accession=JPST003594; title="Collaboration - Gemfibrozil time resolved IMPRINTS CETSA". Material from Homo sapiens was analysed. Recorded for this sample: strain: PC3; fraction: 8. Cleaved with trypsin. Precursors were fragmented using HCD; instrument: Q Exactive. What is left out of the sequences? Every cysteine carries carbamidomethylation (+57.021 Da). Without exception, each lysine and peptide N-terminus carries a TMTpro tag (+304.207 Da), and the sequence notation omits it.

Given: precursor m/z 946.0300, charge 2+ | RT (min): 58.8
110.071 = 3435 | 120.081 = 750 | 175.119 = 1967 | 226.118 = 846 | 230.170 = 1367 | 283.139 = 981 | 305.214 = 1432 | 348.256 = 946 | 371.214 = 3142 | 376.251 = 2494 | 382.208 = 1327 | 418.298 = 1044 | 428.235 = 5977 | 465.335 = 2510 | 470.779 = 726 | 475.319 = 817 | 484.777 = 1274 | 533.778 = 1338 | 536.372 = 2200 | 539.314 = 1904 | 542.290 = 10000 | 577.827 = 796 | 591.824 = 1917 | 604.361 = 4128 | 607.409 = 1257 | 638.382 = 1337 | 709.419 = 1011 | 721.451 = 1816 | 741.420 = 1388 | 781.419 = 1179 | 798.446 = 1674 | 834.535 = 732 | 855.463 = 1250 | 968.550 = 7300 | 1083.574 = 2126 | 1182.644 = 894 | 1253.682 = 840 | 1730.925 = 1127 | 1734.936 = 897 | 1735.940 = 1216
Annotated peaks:
175.119 y1+ +R
798.446 y7+
968.550 y9+ +GI
484.777 y9++
1083.574 y10+ +D
542.290 y10++
1182.644 y11+ +V
591.824 y11++
1253.682 y12+ +A
376.251 b1+ +A
539.314 b2+ +Y
638.382 b3+ +V
709.419 b4+ +A
781.419 y7-NH3+
533.778 y10-NH3++
348.256 a1+
226.118 int PQ
283.139 int PQG
382.208 int PQGV
305.214 cleaved tag
Hits:
  AYVAVDGIPQGVLER, 99%
Calculated mass: 1890.0536 Da | Explained intensity: 54% | Cleavages seen: 8 of 14 | Species: Homo sapiens | Observed mass: 1890.045 Da